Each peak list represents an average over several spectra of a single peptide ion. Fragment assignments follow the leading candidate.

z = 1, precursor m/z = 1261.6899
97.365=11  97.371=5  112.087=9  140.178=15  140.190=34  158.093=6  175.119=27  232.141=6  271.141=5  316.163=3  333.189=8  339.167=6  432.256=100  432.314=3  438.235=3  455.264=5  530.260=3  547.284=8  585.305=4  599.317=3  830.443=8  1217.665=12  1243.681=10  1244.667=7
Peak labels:
y1 +R	175.119
y2 +G	232.141
y3 +T	333.189
y4 +V	432.256
y5 +D	547.284
b3 +VGN	271.141
b5 +LA	455.264
b8 +FLD	830.443
b6-NH3	585.305
p-H2O	1243.681
p-NH3	1244.667
R-NH3 immonium	112.087
Candidate peptides:
* VGNLAFLDVTGR (very high)
Monoisotopic mass: 1260.6826 Da
Backbone bonds with an ion: 7 of 11
Source protein: DNA-binding transcriptional dual regulator CRP (crp, P0ACJ8)
Residues: 132-143

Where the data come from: Sample from Escherichia coli. Ion dissociation was performed by HCD.